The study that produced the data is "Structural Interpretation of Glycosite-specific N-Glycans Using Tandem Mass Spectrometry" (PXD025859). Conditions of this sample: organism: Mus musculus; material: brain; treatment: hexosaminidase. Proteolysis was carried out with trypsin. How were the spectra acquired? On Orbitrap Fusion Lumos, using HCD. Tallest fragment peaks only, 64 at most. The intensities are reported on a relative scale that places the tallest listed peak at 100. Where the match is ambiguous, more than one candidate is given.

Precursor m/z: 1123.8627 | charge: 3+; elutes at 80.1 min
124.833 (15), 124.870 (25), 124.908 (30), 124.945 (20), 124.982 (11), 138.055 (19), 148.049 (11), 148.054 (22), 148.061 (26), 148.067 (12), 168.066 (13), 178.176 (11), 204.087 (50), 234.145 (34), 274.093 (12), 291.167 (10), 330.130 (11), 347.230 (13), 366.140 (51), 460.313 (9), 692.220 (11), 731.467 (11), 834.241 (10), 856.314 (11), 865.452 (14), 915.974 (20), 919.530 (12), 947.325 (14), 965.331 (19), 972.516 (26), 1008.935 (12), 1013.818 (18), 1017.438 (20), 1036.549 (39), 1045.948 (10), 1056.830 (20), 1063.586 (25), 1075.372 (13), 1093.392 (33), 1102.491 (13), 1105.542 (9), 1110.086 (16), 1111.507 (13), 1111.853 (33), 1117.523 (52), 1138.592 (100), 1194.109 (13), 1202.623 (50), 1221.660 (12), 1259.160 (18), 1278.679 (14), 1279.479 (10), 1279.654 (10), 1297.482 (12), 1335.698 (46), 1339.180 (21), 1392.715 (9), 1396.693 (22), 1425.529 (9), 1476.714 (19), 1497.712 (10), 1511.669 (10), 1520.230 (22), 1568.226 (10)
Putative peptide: EAKSC[Carbamidomethyl]DC[Carbamidomethyl]LQGFQLTHSLGGGTDSGMGTLLISK isolated at M+1
Match confidence: 30%
Other possibilities: EAKSC[Carbamidomethyl]DC[Carbamidomethyl]LQ[Deamidated]GFQLTHSLGGGTDSGMGTLLISK (confidence 10%); EAKSC[Carbamidomethyl]DC[Carbamidomethyl]LQGFQ[Deamidated]LTHSLGGGTDSGMGTLLISK (confidence 10%)
Peak labels for the leading candidate:
1117.523,precursor-H2O+++
234.145,y2+
1194.109,y24-H2O++
347.230,y3+
919.530,y9+
731.467,y7+
1568.226,b30++
1279.654,y13+
460.313,y4+